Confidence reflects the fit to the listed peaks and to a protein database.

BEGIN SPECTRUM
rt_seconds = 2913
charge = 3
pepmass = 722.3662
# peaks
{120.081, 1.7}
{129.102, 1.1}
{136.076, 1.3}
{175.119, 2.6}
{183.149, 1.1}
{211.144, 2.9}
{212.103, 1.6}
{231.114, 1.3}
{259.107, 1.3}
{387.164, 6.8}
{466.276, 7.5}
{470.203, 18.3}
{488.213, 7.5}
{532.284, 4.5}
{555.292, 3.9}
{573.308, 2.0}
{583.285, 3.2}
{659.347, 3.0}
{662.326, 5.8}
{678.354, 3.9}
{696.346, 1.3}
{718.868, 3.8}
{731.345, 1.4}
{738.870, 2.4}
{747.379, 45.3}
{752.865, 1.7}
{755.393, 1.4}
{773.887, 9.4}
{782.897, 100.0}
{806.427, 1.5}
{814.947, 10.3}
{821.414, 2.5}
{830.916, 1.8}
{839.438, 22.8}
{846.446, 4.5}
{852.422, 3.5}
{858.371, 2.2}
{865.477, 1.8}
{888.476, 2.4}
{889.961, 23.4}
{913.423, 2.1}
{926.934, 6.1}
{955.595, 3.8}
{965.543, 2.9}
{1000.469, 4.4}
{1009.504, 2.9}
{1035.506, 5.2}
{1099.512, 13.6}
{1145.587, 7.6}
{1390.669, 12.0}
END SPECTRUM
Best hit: [Gln->pyro-Glu]-QFQTIAGLMEGTARPDYKR [very high, 99%]
Modifications: cyclisation to pyroglutamate on the N-terminus; Molecular formula: C95H149N27O29S; Theoretical neutral mass: 2164.0735 Da; Precursor mass error: +1.5 ppm; Intensity explained: 71%; Cleavages seen: 11 of 18; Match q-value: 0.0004; Neutral mass: 2164.077 Da; Residues whose order the peaks leave open: Q1-F2, M9-E10, G11-R14, P15-D16, Y17-K18
Assignments:
120.081  immonium F
136.076  immonium Y
175.119  y(1)
231.114  a(2)
259.107  b(2)
387.164  b(3)
466.276  y(3)
470.203  b(4)-H2O
488.213  b(4)
532.284  y(9)++
583.285  b(5)-H2O
662.326  y(11)++
678.354  y(5)
718.868  y(12)++
738.870  y(13)-NH3++
747.379  y(13)++
773.887  y(14)-H2O++
782.897  y(14)++
839.438  y(15)++
889.961  y(16)++

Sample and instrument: Source organism: Polytomella sp. SAG 198.80. Experimental condition: strain: SAG 198.80; material: cells; medium: HAP medium with acetate (1 gC/L); time: exponential growth phase. The protease used was trypsin. Which instrument? Q Exactive HF.